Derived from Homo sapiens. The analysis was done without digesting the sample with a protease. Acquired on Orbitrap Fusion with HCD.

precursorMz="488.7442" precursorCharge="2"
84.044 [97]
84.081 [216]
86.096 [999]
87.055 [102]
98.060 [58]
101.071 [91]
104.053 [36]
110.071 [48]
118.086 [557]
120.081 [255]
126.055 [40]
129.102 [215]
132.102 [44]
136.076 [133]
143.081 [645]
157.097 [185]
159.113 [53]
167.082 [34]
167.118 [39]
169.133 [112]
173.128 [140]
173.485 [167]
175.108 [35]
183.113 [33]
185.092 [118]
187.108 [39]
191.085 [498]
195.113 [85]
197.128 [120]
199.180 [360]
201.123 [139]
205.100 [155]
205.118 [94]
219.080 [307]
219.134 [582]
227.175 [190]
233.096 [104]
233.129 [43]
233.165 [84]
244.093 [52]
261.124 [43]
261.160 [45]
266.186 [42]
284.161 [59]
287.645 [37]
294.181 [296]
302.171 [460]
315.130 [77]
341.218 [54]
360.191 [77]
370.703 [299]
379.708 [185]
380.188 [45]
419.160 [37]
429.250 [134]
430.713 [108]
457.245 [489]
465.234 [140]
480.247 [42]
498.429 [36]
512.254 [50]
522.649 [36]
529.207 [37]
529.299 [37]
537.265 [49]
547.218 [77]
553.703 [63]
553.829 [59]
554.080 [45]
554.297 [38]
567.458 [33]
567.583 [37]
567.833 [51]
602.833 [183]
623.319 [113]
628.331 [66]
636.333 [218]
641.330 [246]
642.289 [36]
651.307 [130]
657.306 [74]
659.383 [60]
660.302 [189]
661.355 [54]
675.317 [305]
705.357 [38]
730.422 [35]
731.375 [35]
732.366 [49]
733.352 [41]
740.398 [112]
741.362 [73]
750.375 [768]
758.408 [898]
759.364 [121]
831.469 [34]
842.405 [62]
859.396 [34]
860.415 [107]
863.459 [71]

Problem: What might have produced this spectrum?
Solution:
1. SMPPVYPSV (confidence 99%)

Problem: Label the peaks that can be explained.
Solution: {"104.053": "Imm-M", "118.086": "y1", "136.076": "Imm-Y", "187.108": "y2-18", "191.085": "a2", "205.118": "y2", "219.080": "b2", "284.161": "y3-18", "294.181": "int. PPV", "302.171": "y3", "360.191": "int. PVY", "457.245": "int. PPVY", "465.234": "y4", "512.254": "b5", "554.297": "int. PPVYP", "641.330": "int. PPVYPS", "657.306": "b6-18", "661.355": "y6", "675.317": "b6", "740.398": "y7-18", "758.408": "y7", "859.396": "b8"}

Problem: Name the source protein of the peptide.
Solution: Ankyrin repeat and KH domain-containing protein 1 (ANKHD1, Q8IWZ3), residues 1037 to 1045.

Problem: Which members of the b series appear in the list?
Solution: b2, b5, b6 and b8.